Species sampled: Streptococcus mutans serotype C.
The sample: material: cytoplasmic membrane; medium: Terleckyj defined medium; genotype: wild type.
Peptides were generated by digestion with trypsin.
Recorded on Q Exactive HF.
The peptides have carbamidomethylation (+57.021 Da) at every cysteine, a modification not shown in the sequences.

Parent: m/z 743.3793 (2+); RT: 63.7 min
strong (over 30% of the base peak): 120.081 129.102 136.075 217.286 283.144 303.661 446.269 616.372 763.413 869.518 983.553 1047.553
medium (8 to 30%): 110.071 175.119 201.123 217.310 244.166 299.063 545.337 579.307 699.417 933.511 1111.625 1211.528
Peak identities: y1 +R 175.119; y4 +GLT 446.269; y5 +V 545.337; y6 +A 616.372; y7 +M[Oxidation] 763.413; y9 +GI 933.511; y10 +N 1047.553; y9-CH4SO 869.518; y10-CH4SO 983.553; y11-H2O++ 579.307; a2 283.144; imm F 120.081; imm Y 136.075
ID: YFQNGIM[Oxidation]AVGLTR
Confidence in the match: 0.99
PTMs: oxidation on M7
Elemental formula: C66H104N18O19S
Monoisotopic mass: 1484.7446 Da
Precursor error: -0.4 ppm
Explained intensity: 65%
Cleavages seen: 7 of 12
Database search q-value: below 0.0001
Organism: Streptococcus mutans
Stretches of unproven order: Y1-Q3, G5-I6, G10-T12